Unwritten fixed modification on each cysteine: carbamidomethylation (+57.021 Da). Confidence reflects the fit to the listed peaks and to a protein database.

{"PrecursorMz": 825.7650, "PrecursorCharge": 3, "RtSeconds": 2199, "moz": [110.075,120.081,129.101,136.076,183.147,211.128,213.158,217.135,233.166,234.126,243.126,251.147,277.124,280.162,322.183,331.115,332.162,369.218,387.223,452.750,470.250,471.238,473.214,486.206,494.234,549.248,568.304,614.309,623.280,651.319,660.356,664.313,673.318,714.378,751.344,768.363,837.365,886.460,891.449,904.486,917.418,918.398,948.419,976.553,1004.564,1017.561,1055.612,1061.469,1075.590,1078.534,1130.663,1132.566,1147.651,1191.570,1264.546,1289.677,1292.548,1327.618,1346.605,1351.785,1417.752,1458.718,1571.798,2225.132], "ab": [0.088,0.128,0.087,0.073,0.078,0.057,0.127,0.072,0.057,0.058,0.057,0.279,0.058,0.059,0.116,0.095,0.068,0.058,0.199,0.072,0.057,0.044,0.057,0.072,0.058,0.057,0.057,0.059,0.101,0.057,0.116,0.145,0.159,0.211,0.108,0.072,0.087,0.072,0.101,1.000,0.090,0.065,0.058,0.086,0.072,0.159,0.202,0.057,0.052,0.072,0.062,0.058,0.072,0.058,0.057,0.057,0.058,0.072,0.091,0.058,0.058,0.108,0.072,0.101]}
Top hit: IHAWVQEHGGETIIPFSGVLER (90%)
Calculated monoisotopic mass: 2474.2706 Da | Error: +1.0 ppm | Explained intensity: 45% | Cleavages seen: 7 of 21 | Measured neutral mass: 2474.273 Da | Residues the ladder does not order: I1-H2, W4-G9, G10-T12, P15-F16, S17-R22
Interpreted peaks: immonium F 120.081, int(VL) 213.158, b_2 251.147, b_3 322.183, int(PFS) 332.162, y_8++ 452.750, int(VQEH) 494.234, y_6 660.356, b_12-H2O++ 664.313, b_12++ 673.318, y_8 904.486, y_9 1017.561, y_10 1130.663, b_12-H2O 1327.618, y_13 1417.752, b_13 1458.718, b_14 1571.798, y_20 2225.132

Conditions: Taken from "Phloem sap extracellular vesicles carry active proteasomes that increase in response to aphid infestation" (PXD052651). Sample origin: Cucumis melo var. momordica. Recorded for this sample: material: phloem sap extracellular vesicles. The peptides come from proteins digested with trypsin. The data come from TripleTOF 5600.